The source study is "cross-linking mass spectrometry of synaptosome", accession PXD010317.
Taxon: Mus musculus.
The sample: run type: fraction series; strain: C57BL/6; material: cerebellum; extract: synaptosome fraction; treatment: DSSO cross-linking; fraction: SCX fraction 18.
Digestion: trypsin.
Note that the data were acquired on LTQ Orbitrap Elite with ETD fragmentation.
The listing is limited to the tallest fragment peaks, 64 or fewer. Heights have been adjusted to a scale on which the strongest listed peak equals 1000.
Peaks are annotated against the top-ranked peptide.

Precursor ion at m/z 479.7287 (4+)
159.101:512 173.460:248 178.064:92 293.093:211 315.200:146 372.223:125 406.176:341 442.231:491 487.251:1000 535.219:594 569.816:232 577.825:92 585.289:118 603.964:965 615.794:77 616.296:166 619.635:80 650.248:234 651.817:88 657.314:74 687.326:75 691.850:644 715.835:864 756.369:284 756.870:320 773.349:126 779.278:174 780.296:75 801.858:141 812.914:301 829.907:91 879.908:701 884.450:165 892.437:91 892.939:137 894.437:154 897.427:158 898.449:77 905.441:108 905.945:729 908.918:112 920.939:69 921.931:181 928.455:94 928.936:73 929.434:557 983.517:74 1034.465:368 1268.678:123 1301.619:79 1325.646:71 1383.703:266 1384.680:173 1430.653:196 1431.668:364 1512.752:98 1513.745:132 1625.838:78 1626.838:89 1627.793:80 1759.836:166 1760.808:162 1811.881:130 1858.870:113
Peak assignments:
159.101	z1 +R
315.200	z2 +R
372.223	z3 +G
487.251	z4 +D
616.296	z5 +E
687.326	z6 +A
442.231	z8^2 +VP
569.816	z10^2 +RV
691.850	z12^2 +DE
756.369	z13^2 +E
812.914	z14^2 +L
178.064	c1 +C(cam)
293.093	c2 +D
406.176	c3 +L
535.219	c4 +E
650.248	c5 +D
1034.465	c8 +ERV
615.794	c10^2 +VP
1301.619	c11 +A
1430.653	c12 +E
715.835	c12^2
773.349	c13^2 +D
801.858	c14^2 +G
879.908	c15^2 +R
1268.678	z11+H
1383.703	z12+H
1512.752	z13+H
1625.838	z14+H
756.870	z13^2+i
1513.745	z13+H+i
1626.838	z14+H+i
Candidate peptides:
1) C(cam)DLEDERVVPAEDGRR, 0.99
Modified residues: carbamidomethylation on C1 | Precursor error: +0.2 ppm | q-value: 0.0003 | From protein: Ras-related protein Rab-3D (Rab3d, P35276) | Taxon: Mus musculus | Precursor neutral mass: 1914.886 Da | Residues the ladder does not order: R7-V8, V9-P10